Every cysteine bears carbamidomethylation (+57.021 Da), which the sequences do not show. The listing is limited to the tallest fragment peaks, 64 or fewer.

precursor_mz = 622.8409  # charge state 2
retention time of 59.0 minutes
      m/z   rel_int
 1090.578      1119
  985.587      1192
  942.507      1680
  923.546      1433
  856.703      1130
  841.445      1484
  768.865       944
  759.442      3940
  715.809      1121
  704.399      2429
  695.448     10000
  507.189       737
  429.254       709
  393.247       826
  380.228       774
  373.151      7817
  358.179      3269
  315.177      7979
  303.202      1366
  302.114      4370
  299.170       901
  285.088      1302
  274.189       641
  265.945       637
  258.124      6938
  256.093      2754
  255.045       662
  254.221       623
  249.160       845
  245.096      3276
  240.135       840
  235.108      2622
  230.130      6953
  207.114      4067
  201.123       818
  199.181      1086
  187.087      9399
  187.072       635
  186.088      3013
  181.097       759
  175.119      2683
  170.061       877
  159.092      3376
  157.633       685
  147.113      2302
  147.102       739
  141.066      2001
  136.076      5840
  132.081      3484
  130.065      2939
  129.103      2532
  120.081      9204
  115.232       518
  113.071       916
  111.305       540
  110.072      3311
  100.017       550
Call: AWDIPM[+15.9949]LVGVK
Estimated confidence: high
Calculated mass: 1243.6635 Da
Precursor mass error: +3.0 ppm
Intensity explained: 34%
Bond coverage: 5 of 10
Source protein: Phosphoenolpyruvate-protein phosphotransferase (ptsI, S5ZX53)
Location: 200-210
Measured neutral mass: 1243.667 Da
Fragment annotation: y_1 147.11, y_3 303.20, y_7 759.44, y_7²⁺ 380.23, b_2 258.12, b_3 373.15, y_1-H2O 129.10, y_7-CH4SO 695.45, a_2 230.13, internal-IPM[+15.9949] 358.18, imm. W 159.09

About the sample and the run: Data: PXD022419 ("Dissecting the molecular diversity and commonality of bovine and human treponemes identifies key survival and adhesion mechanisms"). Recorded for this sample: organism: Treponema pedis; material: cell pellet. The enzyme used for digestion was trypsin. Spectra were acquired on Q Exactive.